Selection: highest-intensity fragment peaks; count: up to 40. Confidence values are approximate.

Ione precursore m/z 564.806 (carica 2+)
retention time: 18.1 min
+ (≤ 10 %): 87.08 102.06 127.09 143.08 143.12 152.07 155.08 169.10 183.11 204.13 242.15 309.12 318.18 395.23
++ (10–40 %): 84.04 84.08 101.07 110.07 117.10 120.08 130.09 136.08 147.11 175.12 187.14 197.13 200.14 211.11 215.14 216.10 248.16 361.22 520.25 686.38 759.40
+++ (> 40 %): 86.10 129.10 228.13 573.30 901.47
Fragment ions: 175.12 y1 +R, 361.22 y3 +SV, 573.30 y5 +PD, 686.38 y6 +L, 901.47 y8 +SQ, 228.13 b2 +VQ, 211.11 b2-NH3, 200.14 a2, 216.10 internal-QS, 242.15 internal-QL, 84.04 Q-NH3 immonium, 86.10 L/I immonium, 101.07 Q immonium
Matches:
1) VQSQLPDSVR, 99%
Modified residues: none
Molecular formula: C47H81N15O17
Theoretical neutral mass: 1127.5935 Da
Bonds covered: 5 of 9
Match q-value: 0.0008
Taxon: Pseudoramibacter alactolyticus

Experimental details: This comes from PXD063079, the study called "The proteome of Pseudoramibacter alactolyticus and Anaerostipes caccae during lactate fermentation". Species listed for the study: Anaerostipes caccae and Pseudoramibacter alactolyticus. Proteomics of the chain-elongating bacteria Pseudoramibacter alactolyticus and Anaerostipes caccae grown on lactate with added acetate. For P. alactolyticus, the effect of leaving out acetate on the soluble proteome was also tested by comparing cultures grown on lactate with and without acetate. Sample conditions: material: cells; time: mid-exponential phase. Proteins were digested with trypsin. Fragmentation: HCD; instrument: Q Exactive.